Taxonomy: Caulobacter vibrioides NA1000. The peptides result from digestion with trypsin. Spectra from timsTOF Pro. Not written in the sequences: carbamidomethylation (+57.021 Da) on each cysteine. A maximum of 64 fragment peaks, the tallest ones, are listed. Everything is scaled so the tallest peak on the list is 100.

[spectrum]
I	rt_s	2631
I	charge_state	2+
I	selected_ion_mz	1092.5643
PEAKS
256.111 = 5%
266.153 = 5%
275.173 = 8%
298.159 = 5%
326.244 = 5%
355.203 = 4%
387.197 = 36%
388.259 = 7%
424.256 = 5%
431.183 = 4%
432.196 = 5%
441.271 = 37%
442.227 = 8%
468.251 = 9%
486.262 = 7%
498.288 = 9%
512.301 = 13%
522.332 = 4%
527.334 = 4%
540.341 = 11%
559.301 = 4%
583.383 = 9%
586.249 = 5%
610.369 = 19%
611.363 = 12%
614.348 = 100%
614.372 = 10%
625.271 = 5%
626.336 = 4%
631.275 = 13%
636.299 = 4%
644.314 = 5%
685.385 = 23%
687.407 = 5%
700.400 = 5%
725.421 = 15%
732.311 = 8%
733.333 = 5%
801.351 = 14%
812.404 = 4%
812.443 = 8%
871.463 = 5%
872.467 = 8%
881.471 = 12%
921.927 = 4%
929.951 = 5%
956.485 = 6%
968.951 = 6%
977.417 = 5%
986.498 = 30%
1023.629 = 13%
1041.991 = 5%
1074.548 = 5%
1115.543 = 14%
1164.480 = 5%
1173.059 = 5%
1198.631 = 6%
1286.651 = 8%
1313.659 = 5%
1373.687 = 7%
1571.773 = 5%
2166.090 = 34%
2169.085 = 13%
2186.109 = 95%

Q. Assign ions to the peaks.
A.
y2 +QK: 275.173
y3 +L: 388.259
y5 +PE: 614.348
y6 +A: 685.385
y7 +W: 871.463
y8 +D: 986.498
y9 +E: 1115.543
y17 2+: 929.951
b3 +LVL: 326.244
b4 +D: 441.271
b5 +V: 540.341
b7 +AN: 725.421
b8 +S: 812.443
b12: 1198.631
b13 +D: 1313.659
b5-H2O: 522.332
b9-H2O: 881.471

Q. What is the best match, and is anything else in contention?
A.
#1 LVLDVANSSGLEDWAPELQK	almost certain, 99%

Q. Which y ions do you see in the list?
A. y2, y3, y5, y6, y7, y8, y9 and y17.